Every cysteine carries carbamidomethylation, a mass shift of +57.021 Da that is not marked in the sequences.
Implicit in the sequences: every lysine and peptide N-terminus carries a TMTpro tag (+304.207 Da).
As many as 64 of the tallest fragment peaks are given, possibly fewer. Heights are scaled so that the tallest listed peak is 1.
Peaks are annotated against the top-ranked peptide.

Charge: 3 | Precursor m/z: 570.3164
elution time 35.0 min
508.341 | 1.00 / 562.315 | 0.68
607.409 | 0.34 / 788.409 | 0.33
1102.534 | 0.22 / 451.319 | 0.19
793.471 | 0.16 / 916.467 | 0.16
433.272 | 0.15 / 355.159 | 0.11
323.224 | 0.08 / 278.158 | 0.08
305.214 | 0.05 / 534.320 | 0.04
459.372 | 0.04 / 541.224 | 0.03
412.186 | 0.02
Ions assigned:
cleaved tag 305.214
internal PEQ 355.159
b1 433.272
y1 451.319
y2 508.341
a2 534.320
internal PEQGE 541.224
b2 562.315
y3 607.409
b4 788.409
y5 793.471
b5 916.467
b7 1102.534
Peptide: QEPEQGEVGK (confident)
Modified residues: only the fixed ones | Calculated monoisotopic mass: 1707.9289 Da | Matched intensity: 94% | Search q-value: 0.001 | Source protein: Solute carrier family 38 member 10 (SLC38A10, Q9HBR0) | Residues: 550-559

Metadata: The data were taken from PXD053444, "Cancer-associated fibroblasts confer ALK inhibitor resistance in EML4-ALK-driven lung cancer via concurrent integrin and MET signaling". Sample: Homo sapiens. Experimental condition: run type: fraction series; extract: whole proteome (no phospho-enrichment); tmt channels: vehicle (DMSO) or ALK inhibitor (AL1), monoculture or coculture with fibroblasts, 4 replicates each; fraction: 05. The protease here was trypsin. Recorded on Q Exactive.